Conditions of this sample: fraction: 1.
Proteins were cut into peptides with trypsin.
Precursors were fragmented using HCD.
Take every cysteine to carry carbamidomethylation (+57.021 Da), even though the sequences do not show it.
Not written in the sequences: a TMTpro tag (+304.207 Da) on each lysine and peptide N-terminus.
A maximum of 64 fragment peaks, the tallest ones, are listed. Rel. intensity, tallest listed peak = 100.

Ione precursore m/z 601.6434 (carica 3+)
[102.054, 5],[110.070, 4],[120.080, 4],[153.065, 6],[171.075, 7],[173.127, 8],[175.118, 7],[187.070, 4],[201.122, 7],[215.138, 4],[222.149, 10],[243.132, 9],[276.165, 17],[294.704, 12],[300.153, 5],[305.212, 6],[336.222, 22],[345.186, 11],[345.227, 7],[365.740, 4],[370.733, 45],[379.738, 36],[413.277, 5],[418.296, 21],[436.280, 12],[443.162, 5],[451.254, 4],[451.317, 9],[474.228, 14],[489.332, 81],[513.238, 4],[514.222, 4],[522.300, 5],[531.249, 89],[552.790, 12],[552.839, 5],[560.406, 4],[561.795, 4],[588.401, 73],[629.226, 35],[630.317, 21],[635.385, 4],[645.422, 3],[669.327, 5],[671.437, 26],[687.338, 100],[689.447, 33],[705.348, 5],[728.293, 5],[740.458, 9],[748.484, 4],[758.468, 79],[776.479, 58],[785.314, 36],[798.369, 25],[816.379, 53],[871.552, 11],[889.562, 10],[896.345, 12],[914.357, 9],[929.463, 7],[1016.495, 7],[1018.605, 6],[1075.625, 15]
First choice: LAVTSLEGVGES[Phospho]TR
Chance of being right: 98%
Modifications: phosphorylation on S12
Elemental formula: C67[13C]7H129N18[15N]2O29P
Calculated monoisotopic mass: 1801.9147 Da
Mass error: -3.5 ppm
Explained intensity: 77%
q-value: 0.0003
Assignments: 102.054 [immonium E] | 173.127 [int VT-CO] | 175.118 [y1] | 187.070 [int EG] | 201.122 [int VT] | 215.138 [int LE-CO] | 243.132 [int LE] | 276.165 [y2] | 300.153 [int LEG] | 305.212 [intact tag] | 345.186 [y3-H3PO4] | 418.296 [b1] | 443.162 [y3] | 474.228 [y4-H3PO4] | 489.332 [b2] | 514.222 [y9²⁺] | 531.249 [y5-H3PO4] | 560.406 [a3] | 588.401 [b3] | 629.226 [y5] | 630.317 [y6-H3PO4] | 671.437 [b4-H2O] | 687.338 [y7-H3PO4] | 689.447 [b4] | 728.293 [y6] | 748.484 [a5] | 758.468 [b5-H2O] | 776.479 [b5] | 785.314 [y7] | 816.379 [y8-H3PO4] | 871.552 [b6-H2O] | 889.562 [b6] | 896.345 [y8-H2O] | 914.357 [y8] | 929.463 [y9-H3PO4] | 1016.495 [y10-H3PO4] | 1018.605 [b7] | 1075.625 [b8]